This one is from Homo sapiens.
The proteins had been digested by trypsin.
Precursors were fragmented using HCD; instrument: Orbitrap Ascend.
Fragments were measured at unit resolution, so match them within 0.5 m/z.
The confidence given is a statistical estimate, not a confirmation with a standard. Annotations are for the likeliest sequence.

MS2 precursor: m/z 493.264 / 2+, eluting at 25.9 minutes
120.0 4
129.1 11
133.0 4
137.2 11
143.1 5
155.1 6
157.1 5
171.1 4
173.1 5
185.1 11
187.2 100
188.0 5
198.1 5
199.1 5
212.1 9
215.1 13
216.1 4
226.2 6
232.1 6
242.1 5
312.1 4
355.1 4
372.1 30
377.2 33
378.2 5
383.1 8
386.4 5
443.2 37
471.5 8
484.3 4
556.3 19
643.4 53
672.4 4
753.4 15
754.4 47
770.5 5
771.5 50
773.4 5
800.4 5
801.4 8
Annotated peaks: 155.1 [y1 +K[Label:13C(6)15N(2)]], 212.1 [y2 +G], 372.1 [y3 +C[Carbamidomethyl]], 443.2 [y4 +A], 556.3 [y5 +L], 643.4 [y6 +S], 771.5 [y7 +Q], 386.4 [y7++], 215.1 [b2 +TL], 137.2 [y1-H2O], 355.1 [y3-NH3], 753.4 [y7-H2O], 754.4 [y7-NH3], 377.2 [y7-H2O++], 198.1 [b2-NH3], 187.2 [a2], 484.3 [prec-H2O++]
Suggested sequence: TLQSLAC[Carbamidomethyl]GK[Label:13C(6)15N(2)] [secure]
Modified residues: carbamidomethylation on C7 and a heavy SILAC label on K9; Calculated monoisotopic mass: 984.5154 Da; Bonds covered: 7 of 8; Order taken from the database: T1-L2